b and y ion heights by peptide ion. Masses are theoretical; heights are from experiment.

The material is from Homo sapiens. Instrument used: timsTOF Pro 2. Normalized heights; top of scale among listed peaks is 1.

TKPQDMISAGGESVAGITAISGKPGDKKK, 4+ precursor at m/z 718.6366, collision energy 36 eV
228.13  0.186 b4 2+
230.15  0.122 b2
403.30  0.159 y3
451.23  0.178 b8 2+
455.26  0.147 b4
472.78  0.043 y9 2+
515.26  0.222 b10 2+
564.84  0.290 y11 2+
570.29  0.188 b5
608.29  0.159 b12 2+
615.36  0.168 y12 2+
651.80  0.259 b13 2+
671.91  0.234 y13 2+
672.40  0.304 y6
700.42  0.356 y14 2+
701.33  0.418 b6
701.34  0.101 b14 2+
735.94  1.000 y15 2+
736.86  0.186 b15 2+
785.47  0.329 y16 2+
800.50  0.064 y7
814.41  0.130 b7
828.99  0.180 y17 2+
857.52  0.046 y8
893.51  0.269 y18 2+
901.44  0.103 b8
922.02  0.128 y19 2+
944.55  0.151 y9
950.53  0.228 y20 2+
972.48  0.137 b9
986.05  0.217 y21 2+
1029.50  0.093 b10
1029.56  0.203 y22 2+
1057.64  0.097 y10
1086.52  0.085 b11
1128.67  0.197 y11
1215.57  0.137 b12
1229.72  0.103 y12
1302.60  0.081 b13

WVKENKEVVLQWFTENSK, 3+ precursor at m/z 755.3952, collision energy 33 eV
393.22  0.386 b6 2+
456.22  0.810 y7 2+
477.23  0.945 y4
507.27  0.448 b8 2+
520.25  0.368 y8 2+
543.29  0.362 b4
556.81  0.601 b9 2+
576.79  0.749 y9 2+
578.28  0.264 y5
613.35  0.607 b10 2+
626.32  0.491 y10 2+
675.86  0.411 y11 2+
677.38  0.595 b11 2+
725.35  0.528 y6
770.42  0.448 b12 2+
785.43  0.331 b6
843.95  0.270 b13 2+
861.45  0.534 y14 2+
911.43  1.000 y7
914.47  0.362 b7
925.97  0.313 y15 2+
959.00  0.129 b15 2+
990.02  0.749 y16 2+
1016.02  0.663 b16 2+
1039.48  0.325 y8
1059.54  0.386 b17 2+
1112.61  0.638 b9
1152.57  0.448 y9
1225.69  0.362 b10
1251.64  0.282 y10

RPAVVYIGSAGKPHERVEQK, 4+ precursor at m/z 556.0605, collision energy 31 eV
325.20  0.469 b3
343.70  0.713 b6 2+
523.34  0.948 b5
604.33  0.948 y10 2+
659.38  0.496 y5
683.37  0.609 y12 2+
686.40  1.000 b6
711.88  0.669 y13 2+
768.42  0.496 y14 2+
799.48  0.469 b7
849.95  0.826 y15 2+
899.48  0.435 y16 2+
1022.54  0.644 y8
1207.65  0.644 y10

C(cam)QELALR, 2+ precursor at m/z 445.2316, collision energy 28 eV
288.20  0.373 y2
289.10  1.000 b2
359.24  0.359 y3
418.14  0.183 b3
472.32  0.523 y4
531.22  0.536 b4
601.37  0.843 y5
729.43  0.490 y6

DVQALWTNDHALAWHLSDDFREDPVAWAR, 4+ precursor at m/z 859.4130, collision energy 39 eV
215.10  0.423 b2
343.16  0.401 b3
414.20  1.000 b4
527.28  0.432 b5
623.82  0.694 y10 2+
681.33  0.234 y11 2+
699.39  0.302 y6
713.36  0.311 b6
782.36  0.450 y13 2+
814.41  0.266 b7
838.90  0.585 y14 2+
879.92  0.333 b15 2+
907.43  0.324 y15 2+
1000.47  0.324 y16 2+
1035.99  0.329 y17 2+
1037.49  0.406 b18 2+
1128.05  0.333 y19 2+
1361.64  0.387 y23 2+

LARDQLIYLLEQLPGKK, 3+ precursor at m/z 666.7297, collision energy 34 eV
332.23  0.427 y3
429.28  0.620 y4
456.78  0.562 y8 2+
542.37  0.731 y5
543.82  0.275 b9 2+
584.32  0.386 b5
594.85  0.509 y10 2+
600.36  0.129 b10 2+
664.88  0.591 b11 2+
670.42  0.304 y6
697.40  0.409 b6
785.45  0.731 b13 2+
799.47  0.608 y7
810.48  1.000 b7
912.55  0.322 y8
973.55  0.404 b8
1025.64  0.322 y9
1086.63  0.158 b9
1188.70  0.327 y10
1199.71  0.269 b10
1328.76  0.140 b11
1569.90  0.322 b13

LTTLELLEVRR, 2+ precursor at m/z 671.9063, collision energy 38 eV
316.19  0.366 b3
429.27  0.147 b4
430.29  0.261 y3
558.31  0.340 b5
559.33  0.320 y4
671.40  0.180 b6
672.42  1.000 y5
784.48  0.219 b7
785.50  0.232 y6
913.52  0.137 b8
914.54  0.327 y7
1027.63  0.141 y8
1128.67  0.069 y9
1168.69  0.137 b10

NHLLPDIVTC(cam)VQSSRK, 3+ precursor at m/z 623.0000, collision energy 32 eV
252.11  0.417 b2
365.19  0.720 b3
402.22  0.780 b7 2+
451.76  0.339 b8 2+
477.28  0.315 y4
478.28  0.571 b4
483.25  0.619 y8 2+
502.28  0.512 b9 2+
532.78  0.298 y9 2+
589.32  0.322 y10 2+
605.34  0.470 y5
690.36  1.000 b6
695.36  0.940 y12 2+
695.86  0.428 b12 2+
704.40  0.280 y6
751.90  0.470 y13 2+
803.44  0.399 b7
808.45  0.536 y14 2+
864.44  0.339 y7
902.51  0.161 b8
965.48  0.452 y8
1064.55  0.536 y9
1163.59  0.196 b10
1177.64  0.250 y10
1262.66  0.292 b11
1389.72  0.333 y12
1390.71  0.357 b12

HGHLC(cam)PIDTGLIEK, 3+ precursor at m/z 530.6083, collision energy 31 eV
276.16  0.437 y2
303.13  0.596 b5 2+
332.15  0.306 b3
351.66  0.552 b6 2+
389.24  1.000 y3
408.20  0.426 b7 2+
445.23  0.421 b4
465.72  0.372 b8 2+
493.28  0.437 y9 2+
502.32  0.454 y4
516.24  0.443 b9 2+
544.75  0.606 b10 2+
559.34  0.339 y5
573.30  0.579 y10 2+
605.26  0.524 b5
660.39  0.262 y6
775.42  0.350 y7
815.40  0.377 b7
888.50  0.333 y8
930.43  0.049 b8
985.56  0.388 y9
1088.49  0.541 b10
1145.59  0.098 y10
1201.58  0.055 b11
1314.66  0.290 b12

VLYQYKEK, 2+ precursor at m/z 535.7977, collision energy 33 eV
276.16  0.229 y2
404.25  0.147 y3
567.31  0.367 y4
695.37  0.326 y5
858.44  1.000 y6
924.48  0.194 b7
971.52  0.056 y7

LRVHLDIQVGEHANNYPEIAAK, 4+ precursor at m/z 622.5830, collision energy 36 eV
289.19  0.521 y3
367.72  1.000 b6 2+
402.27  0.450 y4
506.32  0.421 b4
628.37  0.485 y6
734.43  0.298 b6
756.88  0.398 y14 2+
791.43  0.433 y7
847.51  0.117 b7
848.95  0.339 b15 2+
905.47  0.269 y8
1019.52  0.269 y9
1356.65  0.053 y12

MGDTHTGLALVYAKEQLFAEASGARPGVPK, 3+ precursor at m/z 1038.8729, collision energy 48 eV
497.31  0.546 y5
542.20  0.583 b5
643.25  0.083 b6
764.42  1.000 y15 2+
858.42  0.537 b16 2+
868.50  0.444 y9
884.39  0.417 b9
939.54  0.537 y10
997.48  0.528 b10
1024.02  0.565 b19 2+
1059.57  0.565 y20 2+
1068.58  0.657 y11
1116.11  0.537 y21 2+
1124.06  0.815 b21 2+
1139.62  0.380 y12
1196.09  0.833 b23 2+

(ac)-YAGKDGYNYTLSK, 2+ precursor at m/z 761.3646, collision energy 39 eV
234.14  0.612 y2
347.23  0.687 y3
448.28  0.448 y4
577.26  0.925 b5
611.34  0.373 y5
725.38  0.448 y6
945.47  0.284 y8
1060.49  1.000 y9
1188.59  0.702 y10
1245.61  0.836 y11
1316.65  0.657 y12